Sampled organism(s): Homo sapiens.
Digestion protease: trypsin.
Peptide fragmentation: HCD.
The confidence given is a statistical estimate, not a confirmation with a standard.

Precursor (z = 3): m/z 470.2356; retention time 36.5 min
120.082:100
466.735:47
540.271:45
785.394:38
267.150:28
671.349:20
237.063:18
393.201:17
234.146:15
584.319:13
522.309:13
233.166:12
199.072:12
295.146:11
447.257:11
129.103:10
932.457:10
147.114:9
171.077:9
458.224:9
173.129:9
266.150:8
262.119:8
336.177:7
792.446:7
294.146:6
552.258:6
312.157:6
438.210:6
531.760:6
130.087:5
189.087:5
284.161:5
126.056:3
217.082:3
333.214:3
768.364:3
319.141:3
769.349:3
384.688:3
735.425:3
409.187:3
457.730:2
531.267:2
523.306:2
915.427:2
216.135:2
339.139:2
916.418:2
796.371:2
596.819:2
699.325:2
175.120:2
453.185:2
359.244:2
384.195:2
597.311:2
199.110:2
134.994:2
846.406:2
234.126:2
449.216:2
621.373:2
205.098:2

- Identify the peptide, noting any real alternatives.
  * ESIFFNSHNVSK [0.99]

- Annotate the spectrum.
  120.082 = immonium F; 466.735 = y8^2; 540.271 = y9^2; 785.394 = y7; 267.150 = internal-FF-CO; 671.349 = y6; 393.201 = y7^2; 234.146 = y2; 584.319 = y5; 199.072 = b2-H2O; 295.146 = internal-FF; 447.257 = y4; 129.103 = y1-H2O; 932.457 = y8; 147.114 = y1; 458.224 = y8-NH3^2; 262.119 = internal-FN; 336.177 = y6^2; 312.157 = b3-H2O; 438.210 = internal-SHNV; 531.760 = y9-NH3^2; 130.087 = y1-NH3; 189.087 = a2; 217.082 = b2; 333.214 = y3; 768.364 = y7-NH3; 384.688 = y7-NH3^2; 409.187 = internal-FFN; 457.730 = y8-H2O^2; 531.267 = y9-H2O^2; 915.427 = y8-NH3; 216.135 = y2-H2O; 596.819 = y10^2; 453.185 = internal-NSHN; 384.195 = y7-H2O^2; 234.126 = internal-FN-CO

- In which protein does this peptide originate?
  Inositol-tetrakisphosphate 1-kinase (ITPK1, Q13572), residues 226 to 237.

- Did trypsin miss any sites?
  No, none.

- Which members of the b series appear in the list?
  b2.